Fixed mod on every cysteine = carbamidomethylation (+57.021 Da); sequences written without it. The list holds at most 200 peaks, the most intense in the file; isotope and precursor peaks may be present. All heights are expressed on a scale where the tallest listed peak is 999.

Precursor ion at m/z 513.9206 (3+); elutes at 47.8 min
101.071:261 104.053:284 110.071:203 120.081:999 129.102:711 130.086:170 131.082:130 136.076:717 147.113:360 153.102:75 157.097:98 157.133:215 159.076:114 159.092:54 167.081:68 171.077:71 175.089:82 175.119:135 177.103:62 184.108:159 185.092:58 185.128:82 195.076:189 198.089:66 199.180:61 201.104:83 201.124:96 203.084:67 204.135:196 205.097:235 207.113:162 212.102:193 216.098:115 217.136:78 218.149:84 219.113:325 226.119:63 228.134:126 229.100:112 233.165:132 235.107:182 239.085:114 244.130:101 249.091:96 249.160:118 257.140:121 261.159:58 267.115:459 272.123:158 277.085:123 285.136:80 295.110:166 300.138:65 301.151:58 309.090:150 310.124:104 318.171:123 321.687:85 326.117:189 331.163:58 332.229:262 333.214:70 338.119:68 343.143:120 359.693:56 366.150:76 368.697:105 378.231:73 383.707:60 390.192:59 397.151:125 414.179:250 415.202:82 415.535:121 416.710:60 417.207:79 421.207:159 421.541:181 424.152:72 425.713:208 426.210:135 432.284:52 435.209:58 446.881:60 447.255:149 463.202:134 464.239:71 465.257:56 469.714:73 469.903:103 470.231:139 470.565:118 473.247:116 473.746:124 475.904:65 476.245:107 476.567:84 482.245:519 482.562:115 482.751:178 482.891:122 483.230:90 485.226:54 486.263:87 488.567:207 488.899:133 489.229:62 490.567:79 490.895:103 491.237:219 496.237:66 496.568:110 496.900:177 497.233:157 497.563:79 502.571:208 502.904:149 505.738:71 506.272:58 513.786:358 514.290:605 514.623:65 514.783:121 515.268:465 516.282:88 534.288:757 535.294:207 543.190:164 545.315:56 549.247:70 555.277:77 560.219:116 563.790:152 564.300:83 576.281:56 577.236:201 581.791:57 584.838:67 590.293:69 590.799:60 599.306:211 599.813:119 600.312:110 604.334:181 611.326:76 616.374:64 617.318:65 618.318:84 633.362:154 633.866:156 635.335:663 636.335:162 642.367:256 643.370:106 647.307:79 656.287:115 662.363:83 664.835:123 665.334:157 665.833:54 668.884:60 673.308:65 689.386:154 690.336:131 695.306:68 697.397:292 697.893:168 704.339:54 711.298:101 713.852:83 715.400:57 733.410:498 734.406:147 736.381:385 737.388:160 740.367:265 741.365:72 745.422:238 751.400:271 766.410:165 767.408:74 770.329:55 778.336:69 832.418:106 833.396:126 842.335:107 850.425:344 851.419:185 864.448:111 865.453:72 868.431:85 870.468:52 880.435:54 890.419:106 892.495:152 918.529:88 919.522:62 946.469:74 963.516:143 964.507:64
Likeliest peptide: NPMAYLNTTSDKGK
Certainty: near certain
Modifications: none; Chemical formula: C65H106N18O23S; Theoretical neutral mass: 1538.7399 Da; Matched intensity: 35%; Cleavages seen: 13 of 13; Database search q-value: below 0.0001
Annotated peaks: 534.288 (y5), 136.076 (immonium Y), 129.102 (y1-H2O), 635.335 (y6), 736.381 (y7), 147.113 (y1), 850.425 (y8), 104.053 (immonium M), 332.229 (y3), 414.179 (b4), 599.306 (y11²⁺), 425.713 (y8²⁺), 535.294 (y5 M+1), 577.236 (b5), 204.135 (y2), 212.102 (b2), 326.117 (b3-NH3), 195.076 (b2-NH3), 130.086 (y1-NH3), 636.335 (y6 M+1), 737.388 (y7 M+1), 184.108 (a2), 665.334 (y12²⁺ M+1), 563.790 (y10²⁺), 447.255 (y4), 963.516 (y9), 426.210 (y8²⁺ M+1), 463.202 (internal PMAY), 833.396 (y8-NH3), 397.151 (b4-NH3), 473.746 (y9-NH3²⁺), 664.835 (y12²⁺), 318.171 (y6²⁺), 343.143 (b3), 599.813 (y11²⁺ M+1), 560.219 (b5-NH3), 473.247 (y9-H2O²⁺), 600.312 (y11²⁺ M+2), 832.418 (y8-H2O), 368.697 (y7²⁺), 516.282 (y5-H2O), 417.207 (y8-NH3²⁺), 555.277 (y10-NH3²⁺), 366.150 (internal MAY), 549.247 (a5), 300.138 (internal PMA), 617.318 (y6-H2O), 475.904 (y13³⁺), 673.308 (b6-NH3), 416.710 (y8-H2O²⁺), 331.163 (internal SDK), 301.151 (internal DKG), 359.693 (y7-H2O²⁺), 576.281 (internal PMAYL), 665.833 (y12²⁺ M+2)

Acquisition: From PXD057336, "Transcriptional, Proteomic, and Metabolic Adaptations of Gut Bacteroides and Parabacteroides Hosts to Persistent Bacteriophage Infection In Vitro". Protein cleavage by trypsin. Mass spectrometer Orbitrap Exploris 480, fragmentation HCD.